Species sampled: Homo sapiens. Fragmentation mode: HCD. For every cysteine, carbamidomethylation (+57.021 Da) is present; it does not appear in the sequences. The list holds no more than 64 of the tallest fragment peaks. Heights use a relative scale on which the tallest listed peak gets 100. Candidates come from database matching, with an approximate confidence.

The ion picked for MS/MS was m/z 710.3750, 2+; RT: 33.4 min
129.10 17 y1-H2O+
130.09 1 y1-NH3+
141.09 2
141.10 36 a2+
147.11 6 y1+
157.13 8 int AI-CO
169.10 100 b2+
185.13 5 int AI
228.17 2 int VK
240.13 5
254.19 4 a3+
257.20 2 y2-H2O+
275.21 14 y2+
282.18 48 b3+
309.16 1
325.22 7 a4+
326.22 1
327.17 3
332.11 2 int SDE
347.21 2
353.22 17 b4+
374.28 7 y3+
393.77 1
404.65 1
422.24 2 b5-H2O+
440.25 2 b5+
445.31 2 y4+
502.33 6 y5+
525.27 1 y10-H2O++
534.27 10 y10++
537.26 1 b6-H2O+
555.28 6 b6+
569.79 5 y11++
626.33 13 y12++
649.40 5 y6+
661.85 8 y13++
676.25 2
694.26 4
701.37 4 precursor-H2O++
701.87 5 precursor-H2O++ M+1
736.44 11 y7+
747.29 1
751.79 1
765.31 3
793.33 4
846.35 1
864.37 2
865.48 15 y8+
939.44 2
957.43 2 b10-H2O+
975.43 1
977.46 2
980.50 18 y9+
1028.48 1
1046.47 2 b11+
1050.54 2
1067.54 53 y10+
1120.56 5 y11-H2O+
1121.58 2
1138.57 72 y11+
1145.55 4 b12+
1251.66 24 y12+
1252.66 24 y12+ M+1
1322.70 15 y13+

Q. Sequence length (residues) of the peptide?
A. Number of residues: 14.

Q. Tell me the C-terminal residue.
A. Lysine, K.

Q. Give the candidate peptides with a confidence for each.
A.
- PAIASDESFGAVKK | very high

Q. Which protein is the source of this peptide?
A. NAD kinase (NADK, O95544), residues 146 to 159.